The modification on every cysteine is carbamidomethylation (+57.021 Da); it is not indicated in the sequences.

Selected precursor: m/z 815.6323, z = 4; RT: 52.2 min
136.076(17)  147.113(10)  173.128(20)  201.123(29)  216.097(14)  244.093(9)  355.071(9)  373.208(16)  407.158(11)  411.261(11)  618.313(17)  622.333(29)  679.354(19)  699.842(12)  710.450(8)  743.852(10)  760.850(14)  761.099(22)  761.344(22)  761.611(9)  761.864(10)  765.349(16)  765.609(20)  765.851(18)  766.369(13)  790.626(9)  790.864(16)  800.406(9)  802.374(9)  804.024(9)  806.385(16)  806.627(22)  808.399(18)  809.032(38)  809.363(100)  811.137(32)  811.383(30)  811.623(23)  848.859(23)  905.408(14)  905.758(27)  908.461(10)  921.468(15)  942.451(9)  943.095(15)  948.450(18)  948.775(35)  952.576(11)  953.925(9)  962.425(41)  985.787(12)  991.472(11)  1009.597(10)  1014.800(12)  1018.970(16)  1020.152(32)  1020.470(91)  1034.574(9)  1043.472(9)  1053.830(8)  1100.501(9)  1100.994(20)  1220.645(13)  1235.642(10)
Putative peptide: VTSQQFEAEAADEKDVVDNDEGNWLHAIK isolated at M+1 - likely, 75%; or VTSQQFEAEAADEKDVVDN[Deamidated]DEGNWLHAIK - long shot, 5%; or VTSQQFEAEAADEKDVVDNDEGN[Deamidated]WLHAIK - long shot, 5%
Protein: Tetratricopeptide repeat protein 33 (TTC33, Q6PID6)
Location: 17-45
Peak identities (first sequence): {"y1": 147.113, "a2": 173.128, "b2": 201.123, "y16+++": 618.313, "b7-H2O": 802.374, "precursor-NH3++++": 811.137, "precursor-NH3++++ isotope": 811.383, "y24+++": 905.758, "y25+++": 948.450, "y17++": 991.472, "y27+++": 1020.152, "b9": 1020.470, "y28+++": 1053.830}

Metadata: Taxon: Homo sapiens. Peptides were generated by digestion with trypsin. The spectra were recorded with HCD fragmentation.